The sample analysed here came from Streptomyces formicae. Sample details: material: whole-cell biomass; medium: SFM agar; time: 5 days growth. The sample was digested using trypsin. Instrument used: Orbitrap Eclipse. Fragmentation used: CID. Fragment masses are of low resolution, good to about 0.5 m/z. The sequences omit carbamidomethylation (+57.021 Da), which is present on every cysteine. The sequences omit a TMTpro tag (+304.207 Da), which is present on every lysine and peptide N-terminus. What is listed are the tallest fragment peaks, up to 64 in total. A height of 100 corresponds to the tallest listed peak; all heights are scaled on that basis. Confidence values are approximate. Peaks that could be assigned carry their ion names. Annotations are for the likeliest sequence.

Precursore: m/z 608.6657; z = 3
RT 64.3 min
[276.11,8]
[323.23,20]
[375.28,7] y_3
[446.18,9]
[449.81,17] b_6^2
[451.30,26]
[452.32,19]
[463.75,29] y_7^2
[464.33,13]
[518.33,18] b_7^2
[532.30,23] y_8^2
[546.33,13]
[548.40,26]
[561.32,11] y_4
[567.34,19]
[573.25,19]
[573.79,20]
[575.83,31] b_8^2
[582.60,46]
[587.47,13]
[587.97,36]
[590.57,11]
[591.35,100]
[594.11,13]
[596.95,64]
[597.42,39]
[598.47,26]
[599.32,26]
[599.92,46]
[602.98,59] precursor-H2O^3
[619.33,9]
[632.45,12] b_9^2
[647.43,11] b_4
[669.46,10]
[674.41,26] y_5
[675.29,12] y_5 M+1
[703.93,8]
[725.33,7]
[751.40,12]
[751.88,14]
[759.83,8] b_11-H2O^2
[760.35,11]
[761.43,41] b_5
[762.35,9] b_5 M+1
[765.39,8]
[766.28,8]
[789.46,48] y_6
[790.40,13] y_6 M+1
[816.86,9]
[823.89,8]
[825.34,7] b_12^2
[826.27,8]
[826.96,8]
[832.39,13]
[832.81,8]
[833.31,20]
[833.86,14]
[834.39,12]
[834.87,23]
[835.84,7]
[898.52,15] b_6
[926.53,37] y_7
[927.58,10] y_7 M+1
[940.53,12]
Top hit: AASLNHHDLWSLR
Match confidence: very high
Share of listed intensity explained: 35%
Bond coverage: 8 of 12
Neutral mass: 1822.975 Da